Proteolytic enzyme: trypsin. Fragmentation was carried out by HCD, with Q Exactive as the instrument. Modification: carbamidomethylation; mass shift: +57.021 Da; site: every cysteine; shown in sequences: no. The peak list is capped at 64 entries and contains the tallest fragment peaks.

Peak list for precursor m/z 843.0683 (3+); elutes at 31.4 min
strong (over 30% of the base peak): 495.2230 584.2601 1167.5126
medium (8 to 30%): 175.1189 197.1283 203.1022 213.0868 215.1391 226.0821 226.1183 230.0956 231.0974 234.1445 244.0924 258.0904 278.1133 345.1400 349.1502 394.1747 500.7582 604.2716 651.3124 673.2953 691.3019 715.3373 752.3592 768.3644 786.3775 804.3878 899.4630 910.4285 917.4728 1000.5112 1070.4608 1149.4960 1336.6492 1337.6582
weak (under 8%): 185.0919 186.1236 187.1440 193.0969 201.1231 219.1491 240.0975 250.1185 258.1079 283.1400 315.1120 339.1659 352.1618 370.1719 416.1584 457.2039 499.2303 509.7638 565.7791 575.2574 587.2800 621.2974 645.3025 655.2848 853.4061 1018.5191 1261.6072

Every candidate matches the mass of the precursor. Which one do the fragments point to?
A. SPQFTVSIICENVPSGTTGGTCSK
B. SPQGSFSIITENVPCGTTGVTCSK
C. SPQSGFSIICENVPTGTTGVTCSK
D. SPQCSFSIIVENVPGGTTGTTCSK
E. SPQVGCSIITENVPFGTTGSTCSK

Candidate B. Tally of matched b and y ions: 4 for A, 19 for B, 13 for C, 4 for D and 5 for E.

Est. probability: 99%
Fragment assignments:
b2	185.09
int. IT-CO	187.14
int. VP	197.13
int. SI	201.12
int. TT	203.10
int. TE-H2O	213.09
int. IT	215.14
int. EN-H2O	226.08
int. PQ	226.12
int. PC-CO	230.10
int. TE	231.10
y2	234.14
int. EN	244.09
int. PC	258.09
int. PQG	283.14
int. PCG	315.11
int. TEN	345.14
b4-H2O	352.16
b4	370.17
y3	394.17
int. PCGT	416.16
b5	457.20
y4	495.22
y11-H2O++	575.26
y11++	584.26
b6	604.27
y6	651.31
b7-H2O	673.30
b7	691.30
y7	752.36
b8-H2O	786.38
b8	804.39
y8	853.41
b9-H2O	899.46
y9	910.43
b9	917.47
b10-H2O	1000.51
b10	1018.52
y10	1070.46
y11-H2O	1149.50
y11	1167.51
b12	1261.61